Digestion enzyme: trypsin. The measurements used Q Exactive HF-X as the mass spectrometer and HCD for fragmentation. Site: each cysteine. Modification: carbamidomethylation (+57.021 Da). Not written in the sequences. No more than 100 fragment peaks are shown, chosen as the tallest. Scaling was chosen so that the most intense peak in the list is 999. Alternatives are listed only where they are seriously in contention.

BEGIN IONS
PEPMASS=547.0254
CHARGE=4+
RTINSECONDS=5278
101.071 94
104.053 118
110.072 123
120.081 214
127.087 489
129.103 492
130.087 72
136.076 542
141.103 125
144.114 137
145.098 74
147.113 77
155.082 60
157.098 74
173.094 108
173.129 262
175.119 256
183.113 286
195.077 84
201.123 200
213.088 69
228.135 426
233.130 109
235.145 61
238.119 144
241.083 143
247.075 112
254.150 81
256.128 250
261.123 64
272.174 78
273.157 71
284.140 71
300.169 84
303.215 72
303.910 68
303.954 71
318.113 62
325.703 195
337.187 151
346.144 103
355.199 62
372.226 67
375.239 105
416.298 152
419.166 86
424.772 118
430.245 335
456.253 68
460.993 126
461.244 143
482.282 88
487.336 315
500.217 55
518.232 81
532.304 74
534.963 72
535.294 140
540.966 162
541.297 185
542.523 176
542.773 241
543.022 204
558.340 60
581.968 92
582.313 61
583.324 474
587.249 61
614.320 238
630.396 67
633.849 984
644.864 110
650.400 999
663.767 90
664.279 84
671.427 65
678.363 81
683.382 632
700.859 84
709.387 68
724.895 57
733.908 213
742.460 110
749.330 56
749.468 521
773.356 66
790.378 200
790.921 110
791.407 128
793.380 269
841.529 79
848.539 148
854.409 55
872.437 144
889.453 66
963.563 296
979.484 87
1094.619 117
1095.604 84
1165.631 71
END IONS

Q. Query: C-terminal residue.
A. K (lysine).

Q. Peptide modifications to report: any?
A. No, none to report.

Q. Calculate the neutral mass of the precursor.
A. Result 2184.072 Da; calc: (m/z − 1.00728) × 4.

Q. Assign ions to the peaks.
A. 101.071 = a1; 110.072 = imm(H); 120.081 = imm(F); 129.103 = y1-H2O; 130.087 = y1-NH3; 136.076 = imm(Y); 147.113 = y1; 241.083 = b2-NH3; 430.245 = y3; 460.993 = y14^4+; 461.244 = y14^4+ iso1; 542.523 = prec-H2O^4+; 542.773 = prec-NH3^4+; 543.022 = prec-NH3^4+ iso1; 558.340 = y4; 581.968 = y13^3+; 587.249 = b5-H2O; 614.320 = y14^3+; 644.864 = y10^2+; 671.427 = y5; 709.387 = y11^2+; 742.460 = y6; 790.921 = y12^2+; 841.529 = y7

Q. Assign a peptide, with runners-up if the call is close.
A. QESPYYEHFYVALKPWK
Posterior probability: 0.99